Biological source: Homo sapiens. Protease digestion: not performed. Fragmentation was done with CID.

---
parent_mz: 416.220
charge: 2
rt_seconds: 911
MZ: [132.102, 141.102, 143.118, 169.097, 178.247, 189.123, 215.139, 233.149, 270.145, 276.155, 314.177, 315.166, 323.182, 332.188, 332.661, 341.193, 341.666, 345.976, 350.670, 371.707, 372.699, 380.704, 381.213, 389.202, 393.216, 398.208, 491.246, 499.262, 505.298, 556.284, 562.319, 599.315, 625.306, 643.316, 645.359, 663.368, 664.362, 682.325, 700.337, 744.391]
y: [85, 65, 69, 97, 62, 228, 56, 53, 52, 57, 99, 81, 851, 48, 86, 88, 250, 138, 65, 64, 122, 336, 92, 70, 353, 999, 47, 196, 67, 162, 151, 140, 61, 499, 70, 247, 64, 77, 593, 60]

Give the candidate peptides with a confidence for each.
SPRASGSGL
ID confidence: 99%

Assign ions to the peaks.
y1+ 132.102, y2+ 189.123, y3+ 276.155, y6+ 491.246, y8++ 372.699, b3+ 341.193, b5+ 499.262, b6+ 556.284, b7+ 643.316, b8+ 700.337, b8++ 350.670, y4-H2O+ 315.166, b3-H2O+ 323.182, b7-H2O+ 625.306, b8-H2O+ 682.325, b8-H2O++ 341.666
Another precursor seems to contribute: APTGSGKTL (2+), giving b2+ 169.097, y2+ 233.149, b3+ 270.145, y5+ 505.298, y6+ 562.319, b7+ 599.315, y7+ 663.368